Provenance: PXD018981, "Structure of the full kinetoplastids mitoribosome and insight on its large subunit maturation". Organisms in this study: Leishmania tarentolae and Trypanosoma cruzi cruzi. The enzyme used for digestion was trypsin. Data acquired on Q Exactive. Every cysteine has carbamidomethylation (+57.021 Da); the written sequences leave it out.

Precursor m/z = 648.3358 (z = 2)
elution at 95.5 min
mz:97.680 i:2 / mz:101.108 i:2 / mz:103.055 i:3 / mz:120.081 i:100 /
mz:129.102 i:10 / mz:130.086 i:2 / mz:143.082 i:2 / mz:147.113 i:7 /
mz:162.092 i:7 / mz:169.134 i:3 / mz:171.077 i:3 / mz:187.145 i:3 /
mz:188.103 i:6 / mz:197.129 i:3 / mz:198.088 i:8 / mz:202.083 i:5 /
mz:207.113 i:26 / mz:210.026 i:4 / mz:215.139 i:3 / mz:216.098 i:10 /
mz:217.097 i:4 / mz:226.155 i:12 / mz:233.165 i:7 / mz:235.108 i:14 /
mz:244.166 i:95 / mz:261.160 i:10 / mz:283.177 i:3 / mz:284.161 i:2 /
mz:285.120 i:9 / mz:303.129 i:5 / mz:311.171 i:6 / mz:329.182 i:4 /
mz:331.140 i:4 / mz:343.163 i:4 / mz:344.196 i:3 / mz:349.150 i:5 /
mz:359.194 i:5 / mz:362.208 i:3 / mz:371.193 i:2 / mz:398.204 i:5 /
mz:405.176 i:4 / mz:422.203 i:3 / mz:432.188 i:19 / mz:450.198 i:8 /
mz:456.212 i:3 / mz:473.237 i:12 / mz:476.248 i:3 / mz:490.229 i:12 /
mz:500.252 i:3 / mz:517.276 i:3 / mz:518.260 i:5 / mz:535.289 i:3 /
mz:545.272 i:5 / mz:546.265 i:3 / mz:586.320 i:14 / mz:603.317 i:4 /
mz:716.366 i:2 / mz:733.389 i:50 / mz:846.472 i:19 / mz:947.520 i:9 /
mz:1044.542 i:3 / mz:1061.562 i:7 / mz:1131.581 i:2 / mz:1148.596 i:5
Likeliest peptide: FSNTIFINDPK [near certain]
Formula: C60H90N14O18 | Calculated mass: 1294.6558 Da | Bonds covered: 10 of 10 | From protein: Enoyl-CoA hydratase/isomerase domain-containing protein (LtaPh_3633800, A0A640KUU3) | Observed mass: 1294.657 Da | Stretches of unproven order: none
What each peak is:
immonium K	101.108
immonium F	120.081
y1-18	129.102
y1-17	130.086
y1	147.113
internal TI-28	187.145
internal NT-28	188.103
internal TI-18	197.129
internal NT-18	198.088
internal SN	202.083
a2	207.113
internal TI	215.139
internal NT	216.098
b2-18	217.097
y2-18	226.155
internal IF-28	233.165
b2	235.108
y2	244.166
internal IF	261.160
internal SNT-18	285.120
internal SNT	303.129
internal NTI-18	311.171
internal NTI	329.182
b3-18	331.140
internal IND	343.163
internal TIF-18	344.196
b3	349.150
y3	359.194
internal TIF	362.208
a4	422.203
b4-18	432.188
b4	450.198
y4-17	456.212
y4	473.237
internal NTIF	476.248
internal FIND	490.229
b5-18	545.272
y5	586.320
y6-17	716.366
y6	733.389
y7	846.472
y8	947.520
y9-17	1044.542
y9	1061.562
y10	1148.596